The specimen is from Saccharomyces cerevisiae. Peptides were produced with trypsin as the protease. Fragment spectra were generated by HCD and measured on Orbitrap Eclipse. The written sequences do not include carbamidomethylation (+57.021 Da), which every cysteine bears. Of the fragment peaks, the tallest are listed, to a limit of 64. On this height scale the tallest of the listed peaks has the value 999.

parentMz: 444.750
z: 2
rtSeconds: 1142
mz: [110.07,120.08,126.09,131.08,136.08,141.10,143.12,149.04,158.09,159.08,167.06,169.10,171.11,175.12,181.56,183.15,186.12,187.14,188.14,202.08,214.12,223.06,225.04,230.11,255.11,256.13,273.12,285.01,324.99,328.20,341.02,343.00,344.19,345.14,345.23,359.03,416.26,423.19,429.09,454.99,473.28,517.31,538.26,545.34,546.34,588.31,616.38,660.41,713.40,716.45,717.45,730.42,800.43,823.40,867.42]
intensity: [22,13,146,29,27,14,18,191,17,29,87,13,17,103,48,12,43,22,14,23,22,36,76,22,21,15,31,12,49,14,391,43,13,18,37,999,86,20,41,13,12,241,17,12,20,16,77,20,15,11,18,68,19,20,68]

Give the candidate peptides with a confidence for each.
#1 ASNVTAGLR 99%

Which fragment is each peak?
175.12: y1
345.23: y3
416.26: y4
517.31: y5
616.38: y6
730.42: y7
159.08: b2
273.12: b3
158.09: y1-NH3
328.20: y3-NH3
713.40: y7-NH3
800.43: y8-NH3
255.11: b3-H2O
131.08: a2
230.11: internal TAG